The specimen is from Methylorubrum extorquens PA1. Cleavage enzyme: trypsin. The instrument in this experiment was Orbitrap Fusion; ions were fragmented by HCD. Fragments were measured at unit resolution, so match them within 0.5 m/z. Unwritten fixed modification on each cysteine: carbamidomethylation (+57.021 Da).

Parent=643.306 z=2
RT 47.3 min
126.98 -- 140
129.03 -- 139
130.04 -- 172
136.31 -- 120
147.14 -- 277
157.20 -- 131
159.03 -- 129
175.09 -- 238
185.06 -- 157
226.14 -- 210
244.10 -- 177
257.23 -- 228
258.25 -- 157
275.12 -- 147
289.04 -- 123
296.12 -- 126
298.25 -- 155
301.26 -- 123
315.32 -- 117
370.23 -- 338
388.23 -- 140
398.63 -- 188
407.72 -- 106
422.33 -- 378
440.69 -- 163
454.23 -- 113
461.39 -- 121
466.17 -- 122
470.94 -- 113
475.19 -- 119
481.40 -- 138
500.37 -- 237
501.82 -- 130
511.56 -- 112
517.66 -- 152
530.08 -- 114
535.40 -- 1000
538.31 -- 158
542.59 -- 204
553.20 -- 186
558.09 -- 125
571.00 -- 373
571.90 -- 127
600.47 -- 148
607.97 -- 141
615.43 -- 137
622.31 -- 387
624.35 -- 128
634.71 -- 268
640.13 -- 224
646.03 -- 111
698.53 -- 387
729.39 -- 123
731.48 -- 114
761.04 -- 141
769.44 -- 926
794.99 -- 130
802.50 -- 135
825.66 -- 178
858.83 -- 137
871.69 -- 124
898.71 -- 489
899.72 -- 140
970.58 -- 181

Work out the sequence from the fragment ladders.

Precursor m/z = 643.306, charge = 2+, neutral mass = 1284.597 Da.

y ladder as read from the C-terminus, with water plus a proton (19.018) as the base:
y1 147.14: +128.12 = K/Q
y2 275.12: +127.98 = K/Q
y3 422.33: +147.21 = F
y4 535.40: +113.07 = L/I
y5 698.53: +163.13 = Y
y6 769.44: +70.91 = A
y7 898.71: +129.27 = E
Delta mass, final y ion to intact peptide (MH+): 386.89 = residues left unassigned

Combined: [386.89 Da]EAYLF(K/Q)(K/Q). These steps give only the mass of each gap. L = Leu or Ile.

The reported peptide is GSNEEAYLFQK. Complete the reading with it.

386.89 Da is GSNE, whose residues add up to 387.139.
Total: 1284.599 Da calculated, 1284.597 Da from the precursor.

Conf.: 0.99
Ions assigned:
147.14  y1
275.12  y2
422.33  y3
535.40  y4
698.53  y5
769.44  y6
898.71  y7
388.23  b4
257.23  y2-H2O
370.23  b4-H2O
899.72  y7 M+1